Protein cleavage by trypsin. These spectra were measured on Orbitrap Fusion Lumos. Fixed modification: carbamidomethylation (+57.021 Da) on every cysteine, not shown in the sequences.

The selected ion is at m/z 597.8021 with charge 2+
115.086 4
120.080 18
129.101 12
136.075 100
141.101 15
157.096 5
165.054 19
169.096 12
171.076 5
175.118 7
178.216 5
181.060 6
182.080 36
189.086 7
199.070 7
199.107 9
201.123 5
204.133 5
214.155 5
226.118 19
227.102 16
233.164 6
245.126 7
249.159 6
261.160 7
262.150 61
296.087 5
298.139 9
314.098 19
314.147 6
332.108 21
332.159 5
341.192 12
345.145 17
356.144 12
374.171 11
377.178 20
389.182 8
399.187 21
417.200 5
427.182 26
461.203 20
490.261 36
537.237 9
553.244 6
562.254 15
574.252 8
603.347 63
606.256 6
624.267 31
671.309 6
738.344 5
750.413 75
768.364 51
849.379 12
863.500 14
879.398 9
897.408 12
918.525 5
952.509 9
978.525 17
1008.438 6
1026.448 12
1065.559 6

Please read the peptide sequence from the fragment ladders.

The 2+ precursor ion, m/z 597.8021, has neutral mass 1193.590 Da.

y-ion ladder, read starting at the C-terminus, from H2O plus a proton (19.018):
y1 175.118: +156.100 = R
y2 262.150: +87.032 = S
y3 377.178: +115.028 = D
y4 490.261: +113.083 = L/I
y5 603.347: +113.086 = L/I
y6 750.413: +147.066 = F
y7 863.500: +113.087 = L/I
y8 978.525: +115.025 = D
y9 1065.559: +87.034 = S
Subtract the last y ion from the whole peptide (MH+): 129.04 = E

Peptide match ESDLFLLDSR; calc. mass 1193.593 Da. The ladders do not distinguish L from I.

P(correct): 99%
Peaks accounted for: 750.413 y6, 603.347 y5, 262.150 y2, 490.261 y4, 427.182 b4-18, 332.108 b3, 377.178 y3, 314.098 b3-18, 120.080 imm(F), 978.525 y8, 863.500 y7, 574.252 b5-18, 175.118 y1, 245.126 y2-17, 199.070 b2-18, 189.086 a2, 1065.559 y9